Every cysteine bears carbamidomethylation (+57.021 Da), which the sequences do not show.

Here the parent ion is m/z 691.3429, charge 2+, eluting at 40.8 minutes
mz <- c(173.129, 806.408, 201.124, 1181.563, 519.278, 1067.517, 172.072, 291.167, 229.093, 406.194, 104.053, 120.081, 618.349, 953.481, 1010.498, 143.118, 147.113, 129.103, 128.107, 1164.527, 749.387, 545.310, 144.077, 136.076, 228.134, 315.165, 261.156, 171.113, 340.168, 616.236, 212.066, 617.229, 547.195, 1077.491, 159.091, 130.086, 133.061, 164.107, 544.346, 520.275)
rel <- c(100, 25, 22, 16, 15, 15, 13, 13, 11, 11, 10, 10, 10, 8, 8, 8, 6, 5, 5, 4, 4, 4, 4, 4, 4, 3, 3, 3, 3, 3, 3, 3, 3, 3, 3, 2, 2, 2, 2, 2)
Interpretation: SINGGFGMVLDGSK, 99%
Mods: none
Precursor mass error: +0.4 ppm
Matched intensity: 85%
Measured neutral mass: 1380.671 Da
Stretches of unproven order: S1-I2, G12-S13
Fragment ions: 104.05 -> M immonium, 120.08 -> F immonium, 129.10 -> y1-H2O, 130.09 -> y1-NH3, 144.08 -> internal-NG-CO, 147.11 -> y1, 172.07 -> internal-NG, 173.13 -> a2, 201.12 -> b2, 228.13 -> internal-IN, 229.09 -> internal-NGG, 291.17 -> y3, 315.17 -> b3, 406.19 -> y4, 519.28 -> y5, 618.35 -> y6, 749.39 -> y7, 806.41 -> y8, 953.48 -> y9, 1010.50 -> y10, 1067.52 -> y11, 1164.53 -> y12-NH3, 1181.56 -> y12

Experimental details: The enzyme used for digestion was trypsin. Spectra from Q Exactive HF, fragmentation method HCD.